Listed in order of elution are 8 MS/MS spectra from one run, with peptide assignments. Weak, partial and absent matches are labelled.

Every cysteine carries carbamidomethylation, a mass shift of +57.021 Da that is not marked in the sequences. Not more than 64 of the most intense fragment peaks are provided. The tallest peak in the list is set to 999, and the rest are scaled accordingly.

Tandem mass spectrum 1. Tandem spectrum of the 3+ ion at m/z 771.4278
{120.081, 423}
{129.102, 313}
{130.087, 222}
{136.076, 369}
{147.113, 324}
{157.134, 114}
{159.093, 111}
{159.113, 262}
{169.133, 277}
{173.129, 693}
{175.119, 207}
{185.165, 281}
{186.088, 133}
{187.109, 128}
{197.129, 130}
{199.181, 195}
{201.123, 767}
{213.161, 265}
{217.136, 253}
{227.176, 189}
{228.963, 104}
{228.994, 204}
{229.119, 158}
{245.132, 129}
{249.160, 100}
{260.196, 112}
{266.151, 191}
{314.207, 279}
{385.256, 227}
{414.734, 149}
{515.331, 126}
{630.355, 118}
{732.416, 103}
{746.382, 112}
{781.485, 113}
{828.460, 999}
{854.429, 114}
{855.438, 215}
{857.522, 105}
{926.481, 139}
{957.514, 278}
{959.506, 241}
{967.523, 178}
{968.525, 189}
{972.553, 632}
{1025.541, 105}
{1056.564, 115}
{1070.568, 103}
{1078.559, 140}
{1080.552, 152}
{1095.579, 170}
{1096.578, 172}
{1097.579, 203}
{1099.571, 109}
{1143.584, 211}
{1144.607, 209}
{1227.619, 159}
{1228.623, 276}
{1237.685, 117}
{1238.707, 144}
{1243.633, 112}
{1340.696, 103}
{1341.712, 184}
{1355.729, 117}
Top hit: IIDRFVIDPVSVEPTDIINR selected as M+1 (confidence 99%)
Modified residues: none | Monoisotopic mass: 2310.2583 Da | Matched intensity: 26% | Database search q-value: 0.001
Ions assigned:
{120.081, 423} "imm F"
{129.102, 313} "?"
{130.087, 222} "?"
{136.076, 369} "?"
{147.113, 324} "?"
{157.134, 114} "?"
{159.093, 111} "?"
{159.113, 262} "?"
{169.133, 277} "?"
{173.129, 693} "?"
{175.119, 207} "y1"
{185.165, 281} "?"
{186.088, 133} "?"
{187.109, 128} "?"
{197.129, 130} "?"
{199.181, 195} "a2"
{201.123, 767} "?"
{213.161, 265} "?"
{217.136, 253} "?"
{227.176, 189} "b2"
{228.963, 104} "?"
{228.994, 204} "?"
{229.119, 158} "?"
{245.132, 129} "?"
{249.160, 100} "?"
{260.196, 112} "?"
{266.151, 191} "?"
{314.207, 279} "a3"
{385.256, 227} "?"
{414.734, 149} "y7^2+"
{515.331, 126} "y4"
{630.355, 118} "y5"
{732.416, 103} "?"
{746.382, 112} "?"
{781.485, 113} "?"
{828.460, 999} "y7"
{854.429, 114} "?"
{855.438, 215} "?"
{857.522, 105} "b7"
{926.481, 139} "?"
{957.514, 278} "?"
{959.506, 241} "?"
{967.523, 178} "?"
{968.525, 189} "?"
{972.553, 632} "b8"
{1025.541, 105} "?"
{1056.564, 115} "y9"
{1070.568, 103} "?"
{1078.559, 140} "?"
{1080.552, 152} "?"
{1095.579, 170} "?"
{1096.578, 172} "?"
{1097.579, 203} "?"
{1099.571, 109} "?"
{1143.584, 211} "?"
{1144.607, 209} "?"
{1227.619, 159} "?"
{1228.623, 276} "?"
{1237.685, 117} "b11-H2O"
{1238.707, 144} "?"
{1243.633, 112} "?"
{1340.696, 103} "?"
{1341.712, 184} "?"
{1355.729, 117} "?"

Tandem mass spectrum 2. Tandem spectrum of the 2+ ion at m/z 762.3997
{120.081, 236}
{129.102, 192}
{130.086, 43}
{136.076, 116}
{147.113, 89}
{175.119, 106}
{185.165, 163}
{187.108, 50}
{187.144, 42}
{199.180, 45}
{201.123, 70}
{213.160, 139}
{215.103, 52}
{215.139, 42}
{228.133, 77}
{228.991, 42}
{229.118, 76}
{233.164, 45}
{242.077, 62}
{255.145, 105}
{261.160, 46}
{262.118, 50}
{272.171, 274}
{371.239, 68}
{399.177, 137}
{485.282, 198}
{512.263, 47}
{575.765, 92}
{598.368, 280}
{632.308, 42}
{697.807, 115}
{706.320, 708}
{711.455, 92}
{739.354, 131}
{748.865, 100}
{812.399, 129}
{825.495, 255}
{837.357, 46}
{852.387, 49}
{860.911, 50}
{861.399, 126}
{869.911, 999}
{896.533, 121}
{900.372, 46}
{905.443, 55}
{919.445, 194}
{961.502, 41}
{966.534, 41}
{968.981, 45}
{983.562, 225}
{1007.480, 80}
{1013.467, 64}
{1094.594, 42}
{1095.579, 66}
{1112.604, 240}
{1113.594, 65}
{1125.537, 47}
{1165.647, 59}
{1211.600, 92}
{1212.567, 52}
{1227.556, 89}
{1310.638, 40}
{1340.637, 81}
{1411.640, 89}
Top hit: LVVGFGLSDIEDMK selected as M+1 (confidence 55%)
Ions assigned:
{120.081, 236} "imm F"
{129.102, 192} "y1-H2O"
{130.086, 43} "y1-NH3"
{136.076, 116} "?"
{147.113, 89} "y1"
{175.119, 106} "?"
{185.165, 163} "a2"
{187.108, 50} "?"
{187.144, 42} "?"
{199.180, 45} "?"
{201.123, 70} "?"
{213.160, 139} "b2"
{215.103, 52} "?"
{215.139, 42} "?"
{228.133, 77} "?"
{228.991, 42} "?"
{229.118, 76} "?"
{233.164, 45} "?"
{242.077, 62} "?"
{255.145, 105} "?"
{261.160, 46} "?"
{262.118, 50} "?"
{272.171, 274} "?"
{371.239, 68} "?"
{399.177, 137} "?"
{485.282, 198} "?"
{512.263, 47} "?"
{575.765, 92} "?"
{598.368, 280} "?"
{632.308, 42} "?"
{697.807, 115} "?"
{706.320, 708} "?"
{711.455, 92} "?"
{739.354, 131} "?"
{748.865, 100} "?"
{812.399, 129} "?"
{825.495, 255} "?"
{837.357, 46} "y7"
{852.387, 49} "?"
{860.911, 50} "?"
{861.399, 126} "?"
{869.911, 999} "?"
{896.533, 121} "?"
{900.372, 46} "?"
{905.443, 55} "?"
{919.445, 194} "?"
{961.502, 41} "?"
{966.534, 41} "?"
{968.981, 45} "?"
{983.562, 225} "b10-H2O"
{1007.480, 80} "y9"
{1013.467, 64} "?"
{1094.594, 42} "?"
{1095.579, 66} "?"
{1112.604, 240} "b11-H2O"
{1113.594, 65} "?"
{1125.537, 47} "?"
{1165.647, 59} "?"
{1211.600, 92} "?"
{1212.567, 52} "?"
{1227.556, 89} "?"
{1310.638, 40} "y12"
{1340.637, 81} "?"
{1411.640, 89} "?"

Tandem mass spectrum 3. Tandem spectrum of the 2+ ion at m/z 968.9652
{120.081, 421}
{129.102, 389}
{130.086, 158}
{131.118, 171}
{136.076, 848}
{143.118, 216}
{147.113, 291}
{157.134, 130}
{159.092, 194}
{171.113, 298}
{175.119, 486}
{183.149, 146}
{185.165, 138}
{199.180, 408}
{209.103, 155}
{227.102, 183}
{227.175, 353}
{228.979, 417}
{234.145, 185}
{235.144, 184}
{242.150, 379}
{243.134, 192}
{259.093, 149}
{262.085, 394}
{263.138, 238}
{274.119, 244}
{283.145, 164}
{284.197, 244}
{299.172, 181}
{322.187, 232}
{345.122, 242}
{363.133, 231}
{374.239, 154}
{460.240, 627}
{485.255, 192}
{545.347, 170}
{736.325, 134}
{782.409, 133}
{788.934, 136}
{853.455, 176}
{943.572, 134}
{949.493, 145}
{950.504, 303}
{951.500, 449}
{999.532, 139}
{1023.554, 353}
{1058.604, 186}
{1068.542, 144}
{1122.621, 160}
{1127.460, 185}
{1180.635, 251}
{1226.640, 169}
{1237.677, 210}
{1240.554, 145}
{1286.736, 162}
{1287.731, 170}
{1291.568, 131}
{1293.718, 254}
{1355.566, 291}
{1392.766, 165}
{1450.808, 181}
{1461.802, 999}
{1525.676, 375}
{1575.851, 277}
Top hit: GILQGLN(+0.98)LDEFM(+15.99)EPESK (confidence 90%)
Modified residues: deamidation on N7 and oxidation on M12 | Monoisotopic mass: 1935.9136 Da | Matched intensity: 26%
Ions assigned:
{120.081, 421} "imm F"
{129.102, 389} "y1-H2O"
{130.086, 158} "y1-NH3"
{131.118, 171} "?"
{136.076, 848} "?"
{143.118, 216} "a2"
{147.113, 291} "y1"
{157.134, 130} "?"
{159.092, 194} "?"
{171.113, 298} "b2"
{175.119, 486} "?"
{183.149, 146} "?"
{185.165, 138} "?"
{199.180, 408} "?"
{209.103, 155} "?"
{227.102, 183} "?"
{227.175, 353} "?"
{228.979, 417} "?"
{234.145, 185} "y2"
{235.144, 184} "?"
{242.150, 379} "?"
{243.134, 192} "?"
{259.093, 149} "?"
{262.085, 394} "?"
{263.138, 238} "?"
{274.119, 244} "?"
{283.145, 164} "?"
{284.197, 244} "b3"
{299.172, 181} "internal LQG"
{322.187, 232} "?"
{345.122, 242} "?"
{363.133, 231} "?"
{374.239, 154} "?"
{460.240, 627} "y4"
{485.255, 192} "?"
{545.347, 170} "?"
{736.325, 134} "y6"
{782.409, 133} "?"
{788.934, 136} "?"
{853.455, 176} "?"
{943.572, 134} "?"
{949.493, 145} "?"
{950.504, 303} "?"
{951.500, 449} "?"
{999.532, 139} "?"
{1023.554, 353} "?"
{1058.604, 186} "?"
{1068.542, 144} "?"
{1122.621, 160} "?"
{1127.460, 185} "y9"
{1180.635, 251} "?"
{1226.640, 169} "?"
{1237.677, 210} "?"
{1240.554, 145} "y10"
{1286.736, 162} "?"
{1287.731, 170} "?"
{1291.568, 131} "y11-CH4SO"
{1293.718, 254} "?"
{1355.566, 291} "y11"
{1392.766, 165} "?"
{1450.808, 181} "?"
{1461.802, 999} "?"
{1525.676, 375} "y13"
{1575.851, 277} "?"

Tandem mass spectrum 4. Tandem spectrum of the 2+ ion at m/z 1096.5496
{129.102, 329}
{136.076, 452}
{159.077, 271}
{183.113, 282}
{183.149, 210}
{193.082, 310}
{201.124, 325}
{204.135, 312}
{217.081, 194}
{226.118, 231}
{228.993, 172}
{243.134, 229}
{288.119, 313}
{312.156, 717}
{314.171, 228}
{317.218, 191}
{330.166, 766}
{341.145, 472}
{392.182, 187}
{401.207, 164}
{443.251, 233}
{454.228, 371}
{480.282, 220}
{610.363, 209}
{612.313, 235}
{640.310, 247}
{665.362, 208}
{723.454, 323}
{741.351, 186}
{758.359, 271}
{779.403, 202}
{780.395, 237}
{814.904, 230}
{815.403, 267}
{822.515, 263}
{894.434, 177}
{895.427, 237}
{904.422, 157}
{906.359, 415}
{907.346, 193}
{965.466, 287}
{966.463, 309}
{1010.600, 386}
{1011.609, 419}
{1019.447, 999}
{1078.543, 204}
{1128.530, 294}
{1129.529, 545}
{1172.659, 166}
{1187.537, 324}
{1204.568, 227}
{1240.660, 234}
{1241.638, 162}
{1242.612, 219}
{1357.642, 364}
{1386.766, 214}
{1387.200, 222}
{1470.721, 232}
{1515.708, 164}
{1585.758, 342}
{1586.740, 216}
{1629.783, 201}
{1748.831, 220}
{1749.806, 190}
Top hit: LPQDWTYDPAKAELLVSASS selected as M+1 (confidence 90%)
Modified residues: none | Monoisotopic mass: 2190.0845 Da | Matched intensity: 29% | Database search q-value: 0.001
Ions assigned:
{129.102, 329} "?"
{136.076, 452} "imm Y"
{159.077, 271} "?"
{183.113, 282} "?"
{183.149, 210} "a2"
{193.082, 310} "y2"
{201.124, 325} "?"
{204.135, 312} "?"
{217.081, 194} "?"
{226.118, 231} "?"
{228.993, 172} "?"
{243.134, 229} "?"
{288.119, 313} "?"
{312.156, 717} "?"
{314.171, 228} "internal AEL"
{317.218, 191} "?"
{330.166, 766} "?"
{341.145, 472} "internal PQD"
{392.182, 187} "?"
{401.207, 164} "?"
{443.251, 233} "?"
{454.228, 371} "b4"
{480.282, 220} "?"
{610.363, 209} "?"
{612.313, 235} "a5"
{640.310, 247} "b5"
{665.362, 208} "?"
{723.454, 323} "?"
{741.351, 186} "b6"
{758.359, 271} "b13^2+"
{779.403, 202} "?"
{780.395, 237} "?"
{814.904, 230} "b14^2+"
{815.403, 267} "b14^2+ isotope"
{822.515, 263} "?"
{894.434, 177} "?"
{895.427, 237} "?"
{904.422, 157} "b7"
{906.359, 415} "?"
{907.346, 193} "?"
{965.466, 287} "?"
{966.463, 309} "?"
{1010.600, 386} "?"
{1011.609, 419} "?"
{1019.447, 999} "b8"
{1078.543, 204} "?"
{1128.530, 294} "?"
{1129.529, 545} "?"
{1172.659, 166} "y12"
{1187.537, 324} "b10"
{1204.568, 227} "?"
{1240.660, 234} "?"
{1241.638, 162} "?"
{1242.612, 219} "?"
{1357.642, 364} "?"
{1386.766, 214} "?"
{1387.200, 222} "?"
{1470.721, 232} "?"
{1515.708, 164} "b13"
{1585.758, 342} "?"
{1586.740, 216} "?"
{1629.783, 201} "?"
{1748.831, 220} "?"
{1749.806, 190} "?"

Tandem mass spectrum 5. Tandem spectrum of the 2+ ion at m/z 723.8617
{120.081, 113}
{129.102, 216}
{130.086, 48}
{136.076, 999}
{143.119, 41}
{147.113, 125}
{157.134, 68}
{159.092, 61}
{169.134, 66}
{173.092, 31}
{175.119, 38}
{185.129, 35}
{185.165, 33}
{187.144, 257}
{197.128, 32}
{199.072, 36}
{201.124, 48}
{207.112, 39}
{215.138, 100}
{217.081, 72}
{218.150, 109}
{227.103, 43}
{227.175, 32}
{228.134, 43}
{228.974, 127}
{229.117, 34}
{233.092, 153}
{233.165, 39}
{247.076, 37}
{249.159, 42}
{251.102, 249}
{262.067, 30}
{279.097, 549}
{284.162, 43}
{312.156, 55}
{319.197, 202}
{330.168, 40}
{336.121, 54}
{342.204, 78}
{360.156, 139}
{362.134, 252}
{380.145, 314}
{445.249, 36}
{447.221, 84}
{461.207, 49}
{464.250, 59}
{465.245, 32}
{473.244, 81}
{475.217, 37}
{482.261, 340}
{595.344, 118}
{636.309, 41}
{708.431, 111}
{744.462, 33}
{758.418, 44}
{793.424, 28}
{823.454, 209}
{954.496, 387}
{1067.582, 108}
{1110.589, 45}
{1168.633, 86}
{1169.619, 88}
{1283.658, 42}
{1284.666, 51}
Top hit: no confident match

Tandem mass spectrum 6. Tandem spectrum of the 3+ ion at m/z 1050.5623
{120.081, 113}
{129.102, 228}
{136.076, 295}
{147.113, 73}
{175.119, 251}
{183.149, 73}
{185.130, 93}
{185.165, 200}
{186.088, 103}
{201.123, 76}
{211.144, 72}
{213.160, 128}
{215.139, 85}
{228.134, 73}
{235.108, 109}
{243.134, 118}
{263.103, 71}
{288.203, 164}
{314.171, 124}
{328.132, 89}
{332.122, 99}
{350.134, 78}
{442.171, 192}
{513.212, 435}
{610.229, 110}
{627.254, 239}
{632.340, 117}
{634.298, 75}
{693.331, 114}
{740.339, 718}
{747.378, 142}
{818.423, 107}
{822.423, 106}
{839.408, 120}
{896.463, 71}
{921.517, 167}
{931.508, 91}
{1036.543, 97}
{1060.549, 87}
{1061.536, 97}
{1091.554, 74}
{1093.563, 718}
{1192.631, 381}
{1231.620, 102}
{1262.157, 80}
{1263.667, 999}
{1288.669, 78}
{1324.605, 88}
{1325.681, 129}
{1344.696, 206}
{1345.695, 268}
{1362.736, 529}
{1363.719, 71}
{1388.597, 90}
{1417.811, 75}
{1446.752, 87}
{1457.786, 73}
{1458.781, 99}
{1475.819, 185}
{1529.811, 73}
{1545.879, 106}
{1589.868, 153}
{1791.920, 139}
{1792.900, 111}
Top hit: IEALSKPTIAM(+15.99)INGYALGGGLELALACDIR selected as M+3 (confidence 85%)
Modified residues: oxidation on M11 | Monoisotopic mass: 3145.6515 Da | Matched intensity: 21%
Ions assigned:
{120.081, 113} "?"
{129.102, 228} "?"
{136.076, 295} "imm Y"
{147.113, 73} "?"
{175.119, 251} "y1"
{183.149, 73} "?"
{185.130, 93} "?"
{185.165, 200} "?"
{186.088, 103} "?"
{201.123, 76} "?"
{211.144, 72} "?"
{213.160, 128} "?"
{215.139, 85} "a2"
{228.134, 73} "?"
{235.108, 109} "?"
{243.134, 118} "b2"
{263.103, 71} "?"
{288.203, 164} "y2"
{314.171, 124} "b3"
{328.132, 89} "?"
{332.122, 99} "?"
{350.134, 78} "?"
{442.171, 192} "?"
{513.212, 435} "?"
{610.229, 110} "?"
{627.254, 239} "?"
{632.340, 117} "?"
{634.298, 75} "y5"
{693.331, 114} "?"
{740.339, 718} "?"
{747.378, 142} "y6"
{818.423, 107} "y7"
{822.423, 106} "?"
{839.408, 120} "?"
{896.463, 71} "?"
{921.517, 167} "?"
{931.508, 91} "y8"
{1036.543, 97} "?"
{1060.549, 87} "y9"
{1061.536, 97} "?"
{1091.554, 74} "?"
{1093.563, 718} "?"
{1192.631, 381} "?"
{1231.620, 102} "?"
{1262.157, 80} "?"
{1263.667, 999} "?"
{1288.669, 78} "?"
{1324.605, 88} "?"
{1325.681, 129} "?"
{1344.696, 206} "y13"
{1345.695, 268} "y13 isotope"
{1362.736, 529} "?"
{1363.719, 71} "b27-H2O^2+"
{1388.597, 90} "?"
{1417.811, 75} "?"
{1446.752, 87} "?"
{1457.786, 73} "y14"
{1458.781, 99} "y14 isotope"
{1475.819, 185} "?"
{1529.811, 73} "?"
{1545.879, 106} "?"
{1589.868, 153} "?"
{1791.920, 139} "?"
{1792.900, 111} "?"

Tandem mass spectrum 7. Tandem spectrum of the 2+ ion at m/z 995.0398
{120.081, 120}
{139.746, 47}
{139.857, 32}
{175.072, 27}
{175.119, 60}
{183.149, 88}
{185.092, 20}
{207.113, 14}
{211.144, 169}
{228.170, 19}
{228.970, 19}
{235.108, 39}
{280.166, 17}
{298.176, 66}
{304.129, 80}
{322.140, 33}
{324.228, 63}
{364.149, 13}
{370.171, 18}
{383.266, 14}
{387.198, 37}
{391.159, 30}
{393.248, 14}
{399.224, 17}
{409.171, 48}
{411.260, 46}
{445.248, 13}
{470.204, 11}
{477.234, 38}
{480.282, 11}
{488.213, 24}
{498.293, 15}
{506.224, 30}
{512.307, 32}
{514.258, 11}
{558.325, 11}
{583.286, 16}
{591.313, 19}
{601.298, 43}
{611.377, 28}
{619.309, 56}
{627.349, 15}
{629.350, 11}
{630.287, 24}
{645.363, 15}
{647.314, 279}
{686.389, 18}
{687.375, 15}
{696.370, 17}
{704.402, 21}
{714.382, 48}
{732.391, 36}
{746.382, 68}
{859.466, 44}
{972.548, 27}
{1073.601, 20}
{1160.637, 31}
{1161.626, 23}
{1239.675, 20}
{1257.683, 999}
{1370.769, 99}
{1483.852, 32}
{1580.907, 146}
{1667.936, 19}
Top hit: unknown

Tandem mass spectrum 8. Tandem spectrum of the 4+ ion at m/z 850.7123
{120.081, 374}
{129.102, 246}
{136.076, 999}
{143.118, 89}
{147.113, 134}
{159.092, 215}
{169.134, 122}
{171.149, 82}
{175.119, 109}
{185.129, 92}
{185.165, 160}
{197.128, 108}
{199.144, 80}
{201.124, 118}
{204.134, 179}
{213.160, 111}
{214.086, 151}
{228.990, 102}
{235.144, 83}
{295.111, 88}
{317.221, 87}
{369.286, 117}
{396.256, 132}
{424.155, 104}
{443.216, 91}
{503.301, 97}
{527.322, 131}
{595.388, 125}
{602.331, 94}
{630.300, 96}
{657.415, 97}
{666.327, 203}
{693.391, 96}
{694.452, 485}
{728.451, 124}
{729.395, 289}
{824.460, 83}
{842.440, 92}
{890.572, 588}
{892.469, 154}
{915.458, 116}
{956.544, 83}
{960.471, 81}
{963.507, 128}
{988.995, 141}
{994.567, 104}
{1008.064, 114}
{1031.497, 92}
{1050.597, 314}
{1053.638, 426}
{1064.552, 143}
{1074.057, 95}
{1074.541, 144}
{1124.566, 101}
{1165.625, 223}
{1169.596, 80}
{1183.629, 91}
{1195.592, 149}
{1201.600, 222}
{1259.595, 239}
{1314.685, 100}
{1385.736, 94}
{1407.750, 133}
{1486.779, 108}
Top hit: K(+14.02)LIPEVPVYVTGLFDEVTAIHTAYPEWLGK (confidence 85%)
Modified residues: methylation on K1 | Monoisotopic mass: 3398.8166 Da | Matched intensity: 63% | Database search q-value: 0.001
Ions assigned:
{120.081, 374} "imm F"
{129.102, 246} "y1-H2O"
{136.076, 999} "imm Y"
{143.118, 89} "?"
{147.113, 134} "y1"
{159.092, 215} "imm W"
{169.134, 122} "internal VP-CO"
{171.149, 82} "?"
{175.119, 109} "?"
{185.129, 92} "internal AI"
{185.165, 160} "?"
{197.128, 108} "internal VP"
{199.144, 80} "?"
{201.124, 118} "internal VT"
{204.134, 179} "y2"
{213.160, 111} "?"
{214.086, 151} "?"
{228.990, 102} "?"
{235.144, 83} "?"
{295.111, 88} "?"
{317.221, 87} "y3"
{369.286, 117} "b3"
{396.256, 132} "b7^2+"
{424.155, 104} "?"
{443.216, 91} "?"
{503.301, 97} "y4"
{527.322, 131} "b9^2+"
{595.388, 125} "b5"
{602.331, 94} "?"
{630.300, 96} "?"
{657.415, 97} "?"
{666.327, 203} "?"
{693.391, 96} "?"
{694.452, 485} "b6"
{728.451, 124} "?"
{729.395, 289} "y6"
{824.460, 83} "?"
{842.440, 92} "?"
{890.572, 588} "b8"
{892.469, 154} "y7"
{915.458, 116} "y16^2+"
{956.544, 83} "?"
{960.471, 81} "?"
{963.507, 128} "y8"
{988.995, 141} "y17^2+"
{994.567, 104} "?"
{1008.064, 114} "b18^2+"
{1031.497, 92} "?"
{1050.597, 314} "?"
{1053.638, 426} "b9"
{1064.552, 143} "y9"
{1074.057, 95} "y19^2+"
{1074.541, 144} "?"
{1124.566, 101} "y20^2+"
{1165.625, 223} "?"
{1169.596, 80} "?"
{1183.629, 91} "?"
{1195.592, 149} "?"
{1201.600, 222} "y10"
{1259.595, 239} "?"
{1314.685, 100} "y11"
{1385.736, 94} "y12"
{1407.750, 133} "?"
{1486.779, 108} "y13"

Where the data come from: The sample: organism: Metallosphaera javensis and Candidatus Micrarchaeota ARM-1; material: whole cells; treatment: co-culture with symbiont ARM-1. Proteins were proteolysed with trypsin. Instrument = Orbitrap Exploris 480; fragmentation = HCD.